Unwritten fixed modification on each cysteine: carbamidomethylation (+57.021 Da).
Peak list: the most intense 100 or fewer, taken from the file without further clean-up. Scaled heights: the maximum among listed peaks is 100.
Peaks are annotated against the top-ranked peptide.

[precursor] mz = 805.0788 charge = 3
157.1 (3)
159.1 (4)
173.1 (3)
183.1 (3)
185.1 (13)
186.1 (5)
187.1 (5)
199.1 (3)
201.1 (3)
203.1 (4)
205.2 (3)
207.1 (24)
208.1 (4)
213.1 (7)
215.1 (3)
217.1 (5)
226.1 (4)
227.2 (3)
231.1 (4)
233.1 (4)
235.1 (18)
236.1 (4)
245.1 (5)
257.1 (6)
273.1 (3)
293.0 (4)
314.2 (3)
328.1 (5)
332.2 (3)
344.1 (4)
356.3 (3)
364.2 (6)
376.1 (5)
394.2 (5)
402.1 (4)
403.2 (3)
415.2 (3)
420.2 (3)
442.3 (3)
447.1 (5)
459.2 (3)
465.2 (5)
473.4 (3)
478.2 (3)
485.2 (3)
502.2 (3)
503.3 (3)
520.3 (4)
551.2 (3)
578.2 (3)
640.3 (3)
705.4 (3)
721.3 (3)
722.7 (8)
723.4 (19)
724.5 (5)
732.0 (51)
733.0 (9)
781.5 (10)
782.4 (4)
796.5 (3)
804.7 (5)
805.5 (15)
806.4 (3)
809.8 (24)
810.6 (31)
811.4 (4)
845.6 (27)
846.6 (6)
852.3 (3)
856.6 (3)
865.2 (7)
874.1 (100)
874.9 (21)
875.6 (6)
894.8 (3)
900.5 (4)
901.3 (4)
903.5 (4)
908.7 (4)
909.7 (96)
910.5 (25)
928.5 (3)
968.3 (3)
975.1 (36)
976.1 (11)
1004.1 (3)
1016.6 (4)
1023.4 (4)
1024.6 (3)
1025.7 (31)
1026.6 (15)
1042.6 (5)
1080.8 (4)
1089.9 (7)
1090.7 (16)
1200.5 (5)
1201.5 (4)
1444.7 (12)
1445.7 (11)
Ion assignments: 185.1: y1, 442.3: y4, 723.4: y7, 732.0: y14^2+, 809.8: y16^2+, 845.6: y17^2+, 874.1: y18^2+, 909.7: y19^2+, 975.1: y20^2+, 1025.7: y21^2+, 235.1: b2, 364.2: b3, 465.2: b4, 852.3: b9, 705.4: y7-H2O, 928.5: y9-H2O, 1042.6: y10-H2O, 217.1: b2-H2O, 578.2: b5-H2O, 207.1: a2, 781.5: y15^2+ or y23^3+
Possible sequences:
* AYETMAGAGVPFSANGR(+10)PLASGIR(+10) (prob. 99%)
Precursor error: +0.9 ppm; Bonds covered: 12 of 23; Species: Homo sapiens; Neutral mass: 2412.215 Da

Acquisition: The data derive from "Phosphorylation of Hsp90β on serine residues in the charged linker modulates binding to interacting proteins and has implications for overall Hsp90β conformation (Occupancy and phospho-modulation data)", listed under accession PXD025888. Species: Homo sapiens. The peptides were measured on Orbitrap Fusion. The fragment scans are low resolution (about ±0.5 m/z).